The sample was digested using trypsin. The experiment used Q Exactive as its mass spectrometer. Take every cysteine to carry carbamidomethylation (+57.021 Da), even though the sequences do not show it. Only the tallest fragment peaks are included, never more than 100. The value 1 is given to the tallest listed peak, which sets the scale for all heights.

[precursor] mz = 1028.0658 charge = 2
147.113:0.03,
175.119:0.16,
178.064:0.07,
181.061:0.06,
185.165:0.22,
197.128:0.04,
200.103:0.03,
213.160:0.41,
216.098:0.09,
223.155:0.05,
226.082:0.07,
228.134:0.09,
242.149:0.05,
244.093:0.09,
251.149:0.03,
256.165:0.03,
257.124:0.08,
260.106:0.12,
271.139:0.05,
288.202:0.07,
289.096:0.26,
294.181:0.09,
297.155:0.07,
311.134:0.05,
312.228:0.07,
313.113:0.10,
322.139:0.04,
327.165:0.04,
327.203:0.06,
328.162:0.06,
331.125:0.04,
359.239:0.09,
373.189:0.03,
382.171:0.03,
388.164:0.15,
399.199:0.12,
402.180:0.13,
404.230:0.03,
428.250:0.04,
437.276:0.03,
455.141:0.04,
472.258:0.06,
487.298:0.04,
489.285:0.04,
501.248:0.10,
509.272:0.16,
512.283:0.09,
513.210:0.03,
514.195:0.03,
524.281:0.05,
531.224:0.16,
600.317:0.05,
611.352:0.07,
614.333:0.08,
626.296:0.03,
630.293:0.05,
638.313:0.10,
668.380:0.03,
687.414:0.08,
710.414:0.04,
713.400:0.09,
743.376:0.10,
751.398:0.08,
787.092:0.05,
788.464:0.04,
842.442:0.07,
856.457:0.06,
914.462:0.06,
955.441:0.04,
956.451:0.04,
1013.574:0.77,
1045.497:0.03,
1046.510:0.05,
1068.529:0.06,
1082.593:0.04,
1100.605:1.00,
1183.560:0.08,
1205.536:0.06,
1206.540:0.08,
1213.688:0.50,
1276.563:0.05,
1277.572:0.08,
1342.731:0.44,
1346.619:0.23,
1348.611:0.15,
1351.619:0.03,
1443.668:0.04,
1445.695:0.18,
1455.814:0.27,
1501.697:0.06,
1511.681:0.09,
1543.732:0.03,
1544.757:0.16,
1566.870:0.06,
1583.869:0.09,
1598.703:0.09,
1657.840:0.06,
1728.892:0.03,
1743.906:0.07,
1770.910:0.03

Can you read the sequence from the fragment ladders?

For the precursor at m/z 1028.0658 in charge state 2+, the neutral mass is 2054.117 Da.

The y-ion series, read from the C-terminus, with a start of 19.018 (water plus a proton):
y1 175.119: +156.101 = R
y2 288.202: +113.083 = L/I
y3 359.239: +71.037 = A
y4 487.298: +128.059 = Q
y6 687.414: +200.116 = a gap that could be L/I + S, or T + V
y7 788.464: +101.050 = T
y9 1013.574: +225.110 = a gap that could be P + Q
y10 1100.605: +87.031 = S
y11 1213.688: +113.083 = L/I
y12 1342.731: +129.043 = E
y13 1455.814: +113.083 = L/I
y14 1583.869: +128.055 = Q
y15 1743.906: +160.037 = C(+57.02)
Going from the last y ion to the whole peptide (MH+): 311.22 = residues left unassigned

b series, reading in from the N-terminus, initial value a proton (1.007):
b2 213.160: +212.153 = a gap that could be L/I + V
b3 312.228: +99.068 = V
b4 472.258: +160.030 = C(+57.02)
b5 600.317: +128.059 = Q
b6 713.400: +113.083 = L/I
b7 842.442: +129.042 = E

What the steps support is <212.153>VCQLELS<225.110>T<200.116>QALR; they leave the rest open. L = Leu or Ile.

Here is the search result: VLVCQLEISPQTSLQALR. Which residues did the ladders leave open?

Gap 212.153 -> VL (212.152)
Gap 225.110 -> PQ (225.111)
Gap 200.116 -> SL (200.116)
The whole peptide comes to 2054.119 Da, against 2054.117 measured.

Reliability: 0.99
Matched peaks:
| m/z | ion |
|---|---|
| 175.119 | y1 |
| 288.202 | y2 |
| 359.239 | y3 |
| 487.298 | y4 |
| 687.414 | y6 |
| 788.464 | y7 |
| 1013.574 | y9 |
| 1100.605 | y10 |
| 1213.688 | y11 |
| 1342.731 | y12 |
| 1455.814 | y13 |
| 1583.869 | y14 |
| 1743.906 | y15 |
| 213.160 | b2 |
| 312.228 | b3 |
| 472.258 | b4 |
| 600.317 | b5 |
| 713.400 | b6 |
| 842.442 | b7 |
| 1082.593 | y10-H2O |
| 185.165 | a2 |
| 200.103 | int QA |
| 242.149 | int QL |
| 260.106 | int VC |
| 289.096 | int CQ |
| 327.165 | int PQT |
| 373.189 | int LVC |
| 388.164 | int VCQ |
| 402.180 | int CQL |
| 501.248 | int LVCQ |
| 531.224 | int CQLE |